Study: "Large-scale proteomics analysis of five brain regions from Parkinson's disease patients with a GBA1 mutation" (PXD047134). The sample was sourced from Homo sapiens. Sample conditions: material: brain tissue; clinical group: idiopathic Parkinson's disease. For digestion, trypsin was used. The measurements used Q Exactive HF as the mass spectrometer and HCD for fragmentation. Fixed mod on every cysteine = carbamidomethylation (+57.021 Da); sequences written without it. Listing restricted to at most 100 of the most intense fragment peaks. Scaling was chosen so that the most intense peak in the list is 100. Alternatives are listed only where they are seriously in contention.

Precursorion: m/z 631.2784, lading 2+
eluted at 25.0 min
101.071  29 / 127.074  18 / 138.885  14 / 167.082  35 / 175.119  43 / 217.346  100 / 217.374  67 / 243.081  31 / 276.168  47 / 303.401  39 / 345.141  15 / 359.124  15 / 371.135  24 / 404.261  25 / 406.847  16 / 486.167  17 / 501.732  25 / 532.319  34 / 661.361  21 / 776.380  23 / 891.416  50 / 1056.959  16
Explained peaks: [(101.071, "Q immonium"), (175.119, "y1"), (243.081, "b2"), (276.168, "y2"), (371.135, "b3"), (404.261, "y3"), (486.167, "b4"), (501.732, "y8-NH3(2+)"), (532.319, "y4"), (661.361, "y5"), (776.380, "y6"), (891.416, "y7")]
Best match: [Gln->pyro-Glu]-QMQDDEQKTR, probability 99%
Mods: cyclisation to pyroglutamate on the N-terminus; Calculated monoisotopic mass: 1260.5405 Da; Precursor error: +1.4 ppm; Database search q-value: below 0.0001; From protein: Paralemmin-1 (PALM, O75781); Protein positions: 73-82; Taxon: Homo sapiens; Order not shown by the fragments: Q1-M2